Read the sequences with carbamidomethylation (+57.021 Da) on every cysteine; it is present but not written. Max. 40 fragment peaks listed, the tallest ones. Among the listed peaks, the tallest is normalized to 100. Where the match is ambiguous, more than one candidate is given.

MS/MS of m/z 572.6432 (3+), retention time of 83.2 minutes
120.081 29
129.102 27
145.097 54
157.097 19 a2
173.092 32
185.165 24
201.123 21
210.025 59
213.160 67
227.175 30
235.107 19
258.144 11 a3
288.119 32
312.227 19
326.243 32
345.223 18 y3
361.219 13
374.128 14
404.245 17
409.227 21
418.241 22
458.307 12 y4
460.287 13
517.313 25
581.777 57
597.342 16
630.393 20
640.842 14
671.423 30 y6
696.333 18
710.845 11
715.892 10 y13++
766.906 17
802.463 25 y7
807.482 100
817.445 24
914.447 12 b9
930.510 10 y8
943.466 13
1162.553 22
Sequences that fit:
#1 SPTGSKDLQMVNIGLR, very likely, 90%
Molecular formula: C72H126N22O24S | Calculated monoisotopic mass: 1714.9036 Da | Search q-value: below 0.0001 | From protein: Mitochondrial prohibitin complex protein 2 (phb-2, P50093) | Observed mass: 1714.908 Da
Probable second peptide in the scan: TADFSGNDVPLHVSVR (3+, m/z 571.96): b2 173.092, b3 288.119, y3 361.219, y4 460.287, y5 597.342, y7 807.482

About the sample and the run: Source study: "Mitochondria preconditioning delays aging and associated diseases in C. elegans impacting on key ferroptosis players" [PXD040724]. Material from Caenorhabditis elegans was analysed. The digesting enzyme was trypsin. Acquired on Q Exactive.